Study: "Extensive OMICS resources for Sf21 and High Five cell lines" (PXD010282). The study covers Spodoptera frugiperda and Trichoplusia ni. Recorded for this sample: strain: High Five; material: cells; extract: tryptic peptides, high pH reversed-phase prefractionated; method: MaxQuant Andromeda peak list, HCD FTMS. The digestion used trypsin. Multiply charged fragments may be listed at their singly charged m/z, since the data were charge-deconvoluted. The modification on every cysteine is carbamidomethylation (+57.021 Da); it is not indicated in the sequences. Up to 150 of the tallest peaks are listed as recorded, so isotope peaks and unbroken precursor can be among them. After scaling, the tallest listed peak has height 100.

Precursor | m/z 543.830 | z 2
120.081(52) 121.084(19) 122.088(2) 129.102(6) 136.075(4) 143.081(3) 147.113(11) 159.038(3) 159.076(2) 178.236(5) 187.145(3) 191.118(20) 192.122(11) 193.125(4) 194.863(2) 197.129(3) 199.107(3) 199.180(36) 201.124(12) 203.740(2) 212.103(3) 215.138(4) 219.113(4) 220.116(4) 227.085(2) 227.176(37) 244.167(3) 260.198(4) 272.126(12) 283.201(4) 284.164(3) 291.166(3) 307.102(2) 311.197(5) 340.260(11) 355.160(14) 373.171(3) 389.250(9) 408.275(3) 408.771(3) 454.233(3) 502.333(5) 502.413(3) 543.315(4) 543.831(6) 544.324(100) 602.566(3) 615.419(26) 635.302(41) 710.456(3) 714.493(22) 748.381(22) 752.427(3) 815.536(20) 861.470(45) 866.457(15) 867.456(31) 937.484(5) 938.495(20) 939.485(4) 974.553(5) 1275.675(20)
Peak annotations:
ion	m/z
y1-18	129.102
y1	147.113
b1	159.038
b2	272.126
b3-18	355.160
b3	373.171
y3	389.250
y7^2+	408.275
b4-18	454.233
y4	502.333
precursor^2+	543.831
y5	615.419
y6	714.493
y7	815.536
Top candidate: [Carbamyl]-DLTVIINKK (prob. 70%)
Neutral mass: 1085.645 Da